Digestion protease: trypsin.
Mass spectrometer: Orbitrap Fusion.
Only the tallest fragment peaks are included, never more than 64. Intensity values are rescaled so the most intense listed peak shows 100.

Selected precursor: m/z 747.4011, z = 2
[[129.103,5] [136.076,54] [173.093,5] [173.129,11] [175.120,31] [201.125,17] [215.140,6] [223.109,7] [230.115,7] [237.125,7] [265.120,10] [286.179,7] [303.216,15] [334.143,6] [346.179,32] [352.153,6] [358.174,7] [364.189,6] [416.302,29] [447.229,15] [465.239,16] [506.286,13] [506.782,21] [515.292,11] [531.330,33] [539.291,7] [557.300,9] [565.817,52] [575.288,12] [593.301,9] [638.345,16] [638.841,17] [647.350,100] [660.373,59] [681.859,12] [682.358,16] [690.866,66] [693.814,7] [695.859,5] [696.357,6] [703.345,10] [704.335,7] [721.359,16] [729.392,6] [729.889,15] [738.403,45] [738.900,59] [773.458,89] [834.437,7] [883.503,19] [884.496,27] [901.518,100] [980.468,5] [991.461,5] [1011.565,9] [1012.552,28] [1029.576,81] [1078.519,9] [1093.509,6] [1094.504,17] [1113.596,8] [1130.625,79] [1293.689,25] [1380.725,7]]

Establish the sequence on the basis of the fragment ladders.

Precursor record: m/z 747.4011 | charge 2+ | neutral mass 1492.788 Da.

y series, read from the C-terminus, beginning at water plus a proton (19.018):
y1 175.120: +156.102 = R
y2 303.216: +128.096 = K
y3 416.302: +113.086 = L/I
y4 531.330: +115.028 = D
y5 660.373: +129.043 = E
y6 773.458: +113.085 = L/I
y7 901.518: +128.060 = Q
y8 1029.576: +128.058 = Q
y9 1130.625: +101.049 = T
y10 1293.689: +163.064 = Y
y11 1380.725: +87.036 = S
Delta mass, final y ion to intact peptide (MH+): 113.07 = L/I

b-ion ladder, read starting at the N-terminus, from a single proton (1.007):
b2 201.125: +200.118 = a gap consistent with L/I + S, or T + V
b3 364.189: +163.064 = Y
b4 465.239: +101.050 = T
b5 593.301: +128.062 = Q
b6 721.359: +128.058 = Q
b7 834.437: +113.078 = L/I
b9 1078.519: +244.082 = a gap consistent with D + E, or M(+15.99) + P
Between the last b ion and the whole peptide (MH+ - H2O): 397.27 = a gap, left open

The assignment is LSYTQQLEDLKR, and calculation gives its mass as 1492.789 Da. The mass differences alone cannot distinguish L from I.

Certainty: 0.99
Annotated peaks: immonium Y = 136.076, a2 = 173.129, y1 = 175.120, b2 = 201.125, int(TQ) = 230.115, int(YT-28) = 237.125, int(YT) = 265.120, y2 = 303.216, int(SYT-18) = 334.143, b3-18 = 346.179, int(SYT) = 352.153, int(TQQ) = 358.174, b3 = 364.189, y3 = 416.302, b4-18 = 447.229, b4 = 465.239, y8-18^2+ = 506.286, y8-17^2+ = 506.782, y8^2+ = 515.292, y4 = 531.330, y9-17^2+ = 557.300, y9^2+ = 565.817, b5-18 = 575.288, b5 = 593.301, y10-18^2+ = 638.345, y10-17^2+ = 638.841, y10^2+ = 647.350, y5 = 660.373, y11-18^2+ = 681.859, y11-17^2+ = 682.358, y11^2+ = 690.866, b6-18 = 703.345, b6-17 = 704.335, b6 = 721.359, parent-18^2+ = 738.403, parent-17^2+ = 738.900, y6 = 773.458, b7 = 834.437, y7-18 = 883.503, y7-17 = 884.496, y7 = 901.518, y8-18 = 1011.565, y8-17 = 1012.552, y8 = 1029.576, b9 = 1078.519, y9-17 = 1113.596, y9 = 1130.625, y10 = 1293.689, y11 = 1380.725